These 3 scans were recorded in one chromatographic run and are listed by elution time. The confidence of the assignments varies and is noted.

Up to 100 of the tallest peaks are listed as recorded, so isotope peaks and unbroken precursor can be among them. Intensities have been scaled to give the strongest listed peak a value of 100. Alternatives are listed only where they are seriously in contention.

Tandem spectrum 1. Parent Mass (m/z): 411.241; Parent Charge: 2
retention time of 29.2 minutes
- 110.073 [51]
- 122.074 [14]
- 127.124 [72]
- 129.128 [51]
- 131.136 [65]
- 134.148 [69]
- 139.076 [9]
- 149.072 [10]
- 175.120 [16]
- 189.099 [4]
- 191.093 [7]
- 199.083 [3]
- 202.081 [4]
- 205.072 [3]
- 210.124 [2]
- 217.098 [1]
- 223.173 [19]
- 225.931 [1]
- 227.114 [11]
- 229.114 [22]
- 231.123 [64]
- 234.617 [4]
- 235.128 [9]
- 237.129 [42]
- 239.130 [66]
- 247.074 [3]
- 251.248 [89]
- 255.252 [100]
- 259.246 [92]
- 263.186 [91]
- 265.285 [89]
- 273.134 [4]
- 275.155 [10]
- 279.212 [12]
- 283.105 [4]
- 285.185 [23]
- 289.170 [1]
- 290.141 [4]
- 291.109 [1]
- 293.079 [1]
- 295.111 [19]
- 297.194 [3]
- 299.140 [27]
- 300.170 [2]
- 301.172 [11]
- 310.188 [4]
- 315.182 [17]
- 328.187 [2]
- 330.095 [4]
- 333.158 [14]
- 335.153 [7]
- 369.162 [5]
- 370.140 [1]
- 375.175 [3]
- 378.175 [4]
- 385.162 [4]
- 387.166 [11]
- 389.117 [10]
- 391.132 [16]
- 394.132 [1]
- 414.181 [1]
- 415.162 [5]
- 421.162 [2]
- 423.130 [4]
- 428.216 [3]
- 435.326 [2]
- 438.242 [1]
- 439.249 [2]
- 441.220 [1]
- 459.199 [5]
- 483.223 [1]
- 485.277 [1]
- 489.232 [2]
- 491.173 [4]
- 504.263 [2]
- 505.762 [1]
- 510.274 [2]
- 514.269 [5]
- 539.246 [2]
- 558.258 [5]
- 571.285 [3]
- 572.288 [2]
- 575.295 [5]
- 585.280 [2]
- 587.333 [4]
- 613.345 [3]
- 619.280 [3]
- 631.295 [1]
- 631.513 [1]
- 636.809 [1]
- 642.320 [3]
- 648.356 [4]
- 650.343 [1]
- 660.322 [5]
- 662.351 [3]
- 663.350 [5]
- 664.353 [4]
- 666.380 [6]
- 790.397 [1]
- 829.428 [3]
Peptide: no peptide assigned
Measured neutral mass: 820.467 Da

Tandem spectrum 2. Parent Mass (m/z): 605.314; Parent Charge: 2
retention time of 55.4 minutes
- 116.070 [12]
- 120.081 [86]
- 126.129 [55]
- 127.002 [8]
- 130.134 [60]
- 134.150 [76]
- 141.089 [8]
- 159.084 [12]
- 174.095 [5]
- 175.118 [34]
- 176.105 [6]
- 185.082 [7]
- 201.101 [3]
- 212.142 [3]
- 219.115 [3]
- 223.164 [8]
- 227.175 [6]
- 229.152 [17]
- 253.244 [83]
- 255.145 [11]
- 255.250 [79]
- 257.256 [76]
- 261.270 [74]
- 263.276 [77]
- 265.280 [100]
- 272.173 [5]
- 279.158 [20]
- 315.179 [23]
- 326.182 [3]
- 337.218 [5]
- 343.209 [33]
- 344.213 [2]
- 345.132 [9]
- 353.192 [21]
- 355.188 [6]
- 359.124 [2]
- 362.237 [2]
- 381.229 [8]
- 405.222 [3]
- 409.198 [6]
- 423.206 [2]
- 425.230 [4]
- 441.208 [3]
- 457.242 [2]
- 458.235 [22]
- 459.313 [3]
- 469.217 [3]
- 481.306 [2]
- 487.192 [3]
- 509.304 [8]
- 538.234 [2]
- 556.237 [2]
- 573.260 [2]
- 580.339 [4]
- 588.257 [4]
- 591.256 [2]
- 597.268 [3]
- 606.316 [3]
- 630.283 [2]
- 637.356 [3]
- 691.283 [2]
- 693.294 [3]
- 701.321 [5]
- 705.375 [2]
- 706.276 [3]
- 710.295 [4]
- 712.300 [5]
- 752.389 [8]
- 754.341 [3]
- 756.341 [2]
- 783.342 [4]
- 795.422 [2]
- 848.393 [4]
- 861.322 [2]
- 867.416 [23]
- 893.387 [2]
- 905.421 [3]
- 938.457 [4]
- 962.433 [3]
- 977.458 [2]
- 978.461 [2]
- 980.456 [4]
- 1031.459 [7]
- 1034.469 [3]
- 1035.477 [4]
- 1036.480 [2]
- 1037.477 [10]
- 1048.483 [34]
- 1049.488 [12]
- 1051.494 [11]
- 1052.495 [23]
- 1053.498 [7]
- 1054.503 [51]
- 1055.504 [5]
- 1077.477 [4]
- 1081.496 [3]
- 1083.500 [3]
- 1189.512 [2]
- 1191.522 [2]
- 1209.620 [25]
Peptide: [+304.2071]-RMC[+57.0215]DAPR
Conf.: 40%
Lower-ranked matches: none close
Measured neutral mass: 1208.613 Da
Labelled peaks:
mz,ion
126.13,reporter
130.13,reporter
134.15,reporter
175.12,y1
255.15,y2-NH3
272.17,y2
326.18,y3-NH3
343.21,y3
344.21,y3 iso1
441.21,y4-NH3
458.24,y4
752.39,b3
867.42,b4
938.46,b5
1209.62,p

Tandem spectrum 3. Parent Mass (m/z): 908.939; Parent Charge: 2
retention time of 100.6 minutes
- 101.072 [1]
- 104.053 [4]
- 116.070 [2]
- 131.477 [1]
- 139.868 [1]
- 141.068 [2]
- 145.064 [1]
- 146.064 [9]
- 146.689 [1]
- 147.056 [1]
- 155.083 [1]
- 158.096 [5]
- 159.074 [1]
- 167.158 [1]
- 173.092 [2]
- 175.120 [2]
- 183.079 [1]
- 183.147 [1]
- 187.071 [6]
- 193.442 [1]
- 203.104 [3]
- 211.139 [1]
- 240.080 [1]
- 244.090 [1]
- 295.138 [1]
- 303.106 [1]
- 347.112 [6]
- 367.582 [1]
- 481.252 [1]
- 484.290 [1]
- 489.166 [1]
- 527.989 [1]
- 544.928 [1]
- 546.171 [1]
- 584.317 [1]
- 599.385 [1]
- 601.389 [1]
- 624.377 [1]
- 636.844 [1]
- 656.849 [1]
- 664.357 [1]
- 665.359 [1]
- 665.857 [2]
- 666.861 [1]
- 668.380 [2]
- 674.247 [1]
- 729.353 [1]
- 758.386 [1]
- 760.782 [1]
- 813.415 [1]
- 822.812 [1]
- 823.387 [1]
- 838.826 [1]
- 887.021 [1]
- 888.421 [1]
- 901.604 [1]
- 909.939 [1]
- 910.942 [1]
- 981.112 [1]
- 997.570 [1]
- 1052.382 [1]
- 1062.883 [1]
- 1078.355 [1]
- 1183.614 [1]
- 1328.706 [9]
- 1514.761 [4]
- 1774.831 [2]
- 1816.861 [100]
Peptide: [+42.0106]-MEADGAGEQMRPLLTR
Conf.: 80%
Lower-ranked matches: none close
Measured neutral mass: 1815.863 Da
Labelled peaks:
mz,ion
101.07,imm. Q
104.05,imm. M
146.06,a1
175.12,y1
303.11,b2
489.17,b4
599.39,y5
674.25,b7
813.42,y15-H2O^2+
997.57,y8-NH3
1183.61,y10-NH3
1328.71,y12
1514.76,y14
1816.86,p

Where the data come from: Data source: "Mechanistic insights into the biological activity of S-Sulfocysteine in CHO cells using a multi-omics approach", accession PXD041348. The analysed material came from Cricetulus griseus. Sample details: run type: fraction series; strain: CHO-K1 GS; material: cells; extract: tryptic peptides, high pH reversed-phase fraction; fraction: fraction 1. The digest was prepared with trypsin. These spectra were measured on timsTOF Pro.